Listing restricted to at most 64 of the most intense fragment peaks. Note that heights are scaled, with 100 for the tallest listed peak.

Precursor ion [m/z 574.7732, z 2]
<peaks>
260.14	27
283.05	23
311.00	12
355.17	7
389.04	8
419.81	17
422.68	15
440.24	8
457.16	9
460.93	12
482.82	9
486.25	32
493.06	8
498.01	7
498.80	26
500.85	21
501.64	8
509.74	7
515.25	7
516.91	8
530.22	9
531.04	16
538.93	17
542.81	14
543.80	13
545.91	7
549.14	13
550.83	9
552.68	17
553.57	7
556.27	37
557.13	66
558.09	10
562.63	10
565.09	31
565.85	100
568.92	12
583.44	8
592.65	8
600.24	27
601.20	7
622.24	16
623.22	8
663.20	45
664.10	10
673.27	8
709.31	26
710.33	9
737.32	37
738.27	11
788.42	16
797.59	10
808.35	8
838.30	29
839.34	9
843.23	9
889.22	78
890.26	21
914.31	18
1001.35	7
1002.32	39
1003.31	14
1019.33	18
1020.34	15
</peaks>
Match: M[Dioxidation]FTHNPELK
Probability: 85%
Could also be: none of these (prob. 15%)
Modified residues: dioxidation on M1
Explained intensity: 49%
Cleavages seen: 7 of 8
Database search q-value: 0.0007
Source protein: Flavohemoprotein (hmp, Q7ABK6)
Location: 32-40
Fragment ions: 565.85 is prec-H2O++ | 889.22 is b7 | 663.20 is b5 | 1002.32 is b8 | 737.32 is y6 | 486.25 is y4 | 838.30 is y7 | 260.14 is y2 | 600.24 is y5 | 283.05 is a2 | 890.26 is b7 M+1 | 419.81 is y7++ | 531.04 is b4-H2O | 1003.31 is b8 M+1 | 549.14 is b4 | 311.00 is b2 | 738.27 is y6 M+1 | 664.10 is b5 M+1 | 839.34 is y7 M+1 | 389.04 is y3 | 601.20 is y5 M+1

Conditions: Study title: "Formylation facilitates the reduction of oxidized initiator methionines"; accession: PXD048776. The sample is from Escherichia coli. Sample details: method: C18 nanoLC, Orbitrap Fusion Lumos, positive mode, DDA CID. Protein digestion was performed with trypsin. The method of fragmentation was CID. Fragments were measured at unit resolution, so match them within 0.5 m/z.